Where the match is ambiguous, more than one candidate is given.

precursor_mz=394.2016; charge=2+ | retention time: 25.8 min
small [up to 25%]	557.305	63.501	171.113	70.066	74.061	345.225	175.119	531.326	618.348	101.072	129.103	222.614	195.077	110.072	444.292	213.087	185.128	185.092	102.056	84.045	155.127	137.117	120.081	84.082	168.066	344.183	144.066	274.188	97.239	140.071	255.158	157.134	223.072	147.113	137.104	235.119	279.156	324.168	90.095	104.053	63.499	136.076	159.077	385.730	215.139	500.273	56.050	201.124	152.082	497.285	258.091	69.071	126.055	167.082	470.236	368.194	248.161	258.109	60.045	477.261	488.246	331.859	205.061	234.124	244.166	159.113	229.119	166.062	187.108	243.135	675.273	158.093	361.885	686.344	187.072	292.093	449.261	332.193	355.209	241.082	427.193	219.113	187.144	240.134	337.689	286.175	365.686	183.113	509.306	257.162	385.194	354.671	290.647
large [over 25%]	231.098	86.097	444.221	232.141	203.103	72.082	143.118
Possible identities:
1. TEIPDGR (95%)
PTMs: none
Elemental formula: C32H54N10O13
Monoisotopic mass: 786.3872 Da
Explained intensity: 57%
Backbone bonds with an ion: 5 of 6
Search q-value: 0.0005
Protein: Abelson interacting protein, isoform D (Abi, A0A0B4K774)
Species: Drosophila melanogaster
Precursor neutral mass: 786.389 Da
Order taken from the database: P4-D5
Annotated peaks: {"b2": 231.098, "Imm-L/I": 86.097, "y4": 444.221, "y2": 232.141, "a2": 203.103, "y5": 557.305, "Imm-P": 70.066, "a1": 74.061, "y1": 175.119, "y4(2+)": 222.614, "b2-H2O": 213.087, "Imm-E": 102.056, "Imm-E-H2O": 84.045, "b3": 344.183, "y5(2+)": 279.156, "EI-CO internal": 215.139, "EI internal": 243.135, "y1-NH3": 158.093, "y6": 686.344, "y4-NH3": 427.193, "precursor-H2O(2+)": 385.194}

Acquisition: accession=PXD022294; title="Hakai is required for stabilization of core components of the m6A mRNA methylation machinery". The sample was taken from Drosophila melanogaster. Experimental condition: strain: S2R+; material: cells; silac mix: Hakai knockdown (heavy) vs lacZ control knockdown (light), forward. The proteins were cleaved with trypsin. Measured on Q Exactive Plus (HCD).